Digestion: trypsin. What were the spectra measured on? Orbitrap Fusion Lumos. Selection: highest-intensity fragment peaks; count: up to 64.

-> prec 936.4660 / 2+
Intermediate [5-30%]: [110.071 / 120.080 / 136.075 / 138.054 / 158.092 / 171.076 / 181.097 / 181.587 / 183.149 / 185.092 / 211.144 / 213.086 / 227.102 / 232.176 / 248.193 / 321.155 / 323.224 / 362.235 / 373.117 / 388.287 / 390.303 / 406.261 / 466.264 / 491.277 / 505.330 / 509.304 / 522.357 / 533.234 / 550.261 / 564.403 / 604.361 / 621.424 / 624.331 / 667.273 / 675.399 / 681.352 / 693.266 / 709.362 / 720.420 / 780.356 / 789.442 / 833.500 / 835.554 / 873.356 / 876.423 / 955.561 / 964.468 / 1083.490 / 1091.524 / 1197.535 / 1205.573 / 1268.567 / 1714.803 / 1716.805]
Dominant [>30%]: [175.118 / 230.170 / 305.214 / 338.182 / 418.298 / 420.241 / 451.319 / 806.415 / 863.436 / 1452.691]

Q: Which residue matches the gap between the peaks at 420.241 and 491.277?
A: Gap 71.036: alanine (A), residue mass 71.037.

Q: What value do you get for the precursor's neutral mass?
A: 1870.917 Da, calculated as (m/z − 1.00728) × 2.

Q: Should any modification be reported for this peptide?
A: Yes. On the peptide: a TMTpro tag on the N-terminus, deamidation on N1 and carbamidomethylation on C9.

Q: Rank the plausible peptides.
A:
  (tmtpro)-N(deam)ALANPLYC(cam)PDYR - 0.99

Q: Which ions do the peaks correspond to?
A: 175.12 y1; 338.18 y2; 550.26 y4; 873.36 y6; 1083.49 y8; 1197.54 y9; 1268.57 y10; 1452.69 y12; 420.24 b1; 491.28 b2; 604.36 b3; 675.40 b4; 789.44 b5; 158.09 y1-NH3; 321.16 y2-NH3; 533.23 y4-NH3; 693.27 y5-NH3; 373.12 internal-C(cam)PD; 136.08 immonium Y; 305.21 cleaved tag

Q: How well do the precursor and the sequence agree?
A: The calculated m/z comes out at 936.4677, for an error of -1.8 ppm.